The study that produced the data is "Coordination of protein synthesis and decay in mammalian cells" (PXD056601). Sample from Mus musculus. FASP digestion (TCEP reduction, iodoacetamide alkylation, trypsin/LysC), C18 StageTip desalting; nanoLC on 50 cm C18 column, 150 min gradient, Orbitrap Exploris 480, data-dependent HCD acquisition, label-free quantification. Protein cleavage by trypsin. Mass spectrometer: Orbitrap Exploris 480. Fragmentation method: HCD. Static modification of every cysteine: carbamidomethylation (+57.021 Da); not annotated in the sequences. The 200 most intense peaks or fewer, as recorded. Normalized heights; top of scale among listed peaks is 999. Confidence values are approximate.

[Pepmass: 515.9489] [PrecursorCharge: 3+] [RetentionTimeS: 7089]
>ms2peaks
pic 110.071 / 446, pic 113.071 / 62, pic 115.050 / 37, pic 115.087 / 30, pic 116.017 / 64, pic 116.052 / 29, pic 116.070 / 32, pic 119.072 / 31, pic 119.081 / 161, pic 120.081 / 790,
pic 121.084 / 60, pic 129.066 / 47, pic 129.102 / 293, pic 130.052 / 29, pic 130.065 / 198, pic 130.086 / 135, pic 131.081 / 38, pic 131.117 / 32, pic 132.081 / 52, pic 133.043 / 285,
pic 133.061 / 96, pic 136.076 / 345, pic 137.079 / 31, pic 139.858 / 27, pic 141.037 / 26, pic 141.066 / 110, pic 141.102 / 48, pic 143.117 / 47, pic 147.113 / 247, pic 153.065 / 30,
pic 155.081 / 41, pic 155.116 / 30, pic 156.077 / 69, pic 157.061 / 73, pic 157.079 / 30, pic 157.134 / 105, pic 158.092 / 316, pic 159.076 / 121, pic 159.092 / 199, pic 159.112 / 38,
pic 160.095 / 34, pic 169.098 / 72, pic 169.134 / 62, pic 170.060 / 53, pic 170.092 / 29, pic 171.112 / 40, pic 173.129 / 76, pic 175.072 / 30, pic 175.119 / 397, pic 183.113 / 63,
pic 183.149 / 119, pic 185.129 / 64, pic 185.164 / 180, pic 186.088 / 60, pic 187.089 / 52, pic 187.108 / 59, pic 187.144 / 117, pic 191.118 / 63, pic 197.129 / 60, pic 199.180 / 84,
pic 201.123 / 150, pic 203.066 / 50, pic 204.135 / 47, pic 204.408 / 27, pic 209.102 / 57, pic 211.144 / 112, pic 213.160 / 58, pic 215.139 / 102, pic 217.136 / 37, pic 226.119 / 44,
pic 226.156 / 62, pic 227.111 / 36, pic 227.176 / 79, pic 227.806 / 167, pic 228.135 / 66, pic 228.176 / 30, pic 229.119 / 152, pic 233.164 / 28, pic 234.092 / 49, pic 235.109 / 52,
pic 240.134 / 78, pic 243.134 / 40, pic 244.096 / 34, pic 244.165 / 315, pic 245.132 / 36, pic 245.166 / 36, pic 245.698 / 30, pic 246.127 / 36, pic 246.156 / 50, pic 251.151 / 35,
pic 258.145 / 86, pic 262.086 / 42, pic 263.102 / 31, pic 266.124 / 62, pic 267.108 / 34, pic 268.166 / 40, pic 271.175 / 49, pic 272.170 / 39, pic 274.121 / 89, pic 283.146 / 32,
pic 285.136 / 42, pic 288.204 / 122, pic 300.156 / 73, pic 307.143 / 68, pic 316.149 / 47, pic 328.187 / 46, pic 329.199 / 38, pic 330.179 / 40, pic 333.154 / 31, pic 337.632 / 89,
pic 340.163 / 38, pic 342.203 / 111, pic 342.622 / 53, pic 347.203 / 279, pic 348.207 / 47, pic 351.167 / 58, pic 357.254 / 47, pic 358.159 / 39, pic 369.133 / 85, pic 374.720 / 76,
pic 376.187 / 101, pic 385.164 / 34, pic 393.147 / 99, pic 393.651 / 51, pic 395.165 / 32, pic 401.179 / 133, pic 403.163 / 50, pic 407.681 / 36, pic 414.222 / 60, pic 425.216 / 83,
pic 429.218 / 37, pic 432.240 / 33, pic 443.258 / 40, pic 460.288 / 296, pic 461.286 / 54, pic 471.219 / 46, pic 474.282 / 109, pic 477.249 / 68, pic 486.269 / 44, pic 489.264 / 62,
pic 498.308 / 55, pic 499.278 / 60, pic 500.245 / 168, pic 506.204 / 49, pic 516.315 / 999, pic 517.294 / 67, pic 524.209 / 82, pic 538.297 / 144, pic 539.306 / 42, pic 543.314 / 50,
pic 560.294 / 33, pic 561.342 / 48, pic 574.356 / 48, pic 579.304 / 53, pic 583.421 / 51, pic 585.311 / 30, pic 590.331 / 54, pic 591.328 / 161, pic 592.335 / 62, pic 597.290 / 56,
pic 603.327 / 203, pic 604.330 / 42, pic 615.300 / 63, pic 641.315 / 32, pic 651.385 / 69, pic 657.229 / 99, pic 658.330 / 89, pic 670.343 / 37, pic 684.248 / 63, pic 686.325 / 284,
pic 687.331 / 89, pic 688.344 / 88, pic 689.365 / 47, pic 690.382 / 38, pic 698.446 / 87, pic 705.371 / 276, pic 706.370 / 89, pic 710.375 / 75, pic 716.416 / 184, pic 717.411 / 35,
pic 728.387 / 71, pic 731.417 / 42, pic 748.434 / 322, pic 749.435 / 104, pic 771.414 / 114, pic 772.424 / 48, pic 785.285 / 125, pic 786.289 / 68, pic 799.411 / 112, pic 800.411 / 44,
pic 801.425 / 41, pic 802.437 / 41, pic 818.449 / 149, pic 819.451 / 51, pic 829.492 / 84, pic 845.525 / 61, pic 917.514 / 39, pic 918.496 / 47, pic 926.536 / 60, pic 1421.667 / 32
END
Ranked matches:
  EKVEEILNMLTAR (99%)
PTMs: none
Elemental formula: C66H116N18O22S
Monoisotopic mass: 1544.8232 Da
Precursor mass error: +1.1 ppm
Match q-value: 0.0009
Species: Mus musculus
Peak annotations:
- y1, 175.119
- y2, 246.156
- y3, 347.203
- y4, 460.288
- y5, 591.328
- y6, 705.371
- y7, 818.449
- b2, 258.145
- b5, 615.300
- b6, 728.387
- y1-NH3, 158.092
- y3-NH3, 330.179
- y4-NH3, 443.258
- y6-NH3, 688.344
- y7-NH3, 801.425
- b2-H2O, 240.134
- b5-H2O, 597.290
- b6-H2O, 710.375
- y3 13C, 348.207
- y5 13C, 592.335
- y6 13C, 706.370
- y7 13C, 819.451